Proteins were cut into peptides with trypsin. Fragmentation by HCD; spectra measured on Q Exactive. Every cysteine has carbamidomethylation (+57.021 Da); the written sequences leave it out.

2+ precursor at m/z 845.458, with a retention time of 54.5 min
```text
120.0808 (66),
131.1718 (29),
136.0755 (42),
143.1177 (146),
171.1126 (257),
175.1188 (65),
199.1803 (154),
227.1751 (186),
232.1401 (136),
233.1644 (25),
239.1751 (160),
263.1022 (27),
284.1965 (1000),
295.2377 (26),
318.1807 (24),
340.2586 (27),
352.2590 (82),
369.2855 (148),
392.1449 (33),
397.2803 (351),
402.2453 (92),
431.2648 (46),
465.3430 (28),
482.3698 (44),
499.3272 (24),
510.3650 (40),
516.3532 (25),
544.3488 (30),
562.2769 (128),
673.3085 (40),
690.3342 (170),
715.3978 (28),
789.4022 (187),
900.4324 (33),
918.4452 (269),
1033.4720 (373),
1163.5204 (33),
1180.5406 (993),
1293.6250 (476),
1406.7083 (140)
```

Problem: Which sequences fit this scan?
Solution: GILLIFDEVQCGLGR
Estimated probability: 90%

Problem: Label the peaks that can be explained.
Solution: 284.1965 -> b3, 1180.5406 -> y10, 1293.6250 -> y11, 1033.4720 -> y9, 397.2803 -> b4, 918.4452 -> y8, 171.1126 -> b2, 789.4022 -> y7, 227.1751 -> IL internal, 690.3342 -> y6, 199.1803 -> IL-CO internal, 369.2855 -> a4, 143.1177 -> a2, 1406.7083 -> y12, 232.1401 -> y2, 562.2769 -> y5, 402.2453 -> y4, 120.0808 -> immonium F, 175.1188 -> y1, 482.3698 -> a5, 673.3085 -> y6-NH3, 510.3650 -> b5, 392.1449 -> FDE internal, 900.4324 -> y8-H2O, 1163.5204 -> y10-NH3, 263.1022 -> FD internal, 340.2586 -> ILL internal

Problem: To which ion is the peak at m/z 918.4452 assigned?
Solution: The peak at m/z 918.4452 is y8: the last 8 residues (EVQCGLGR), charge 1+.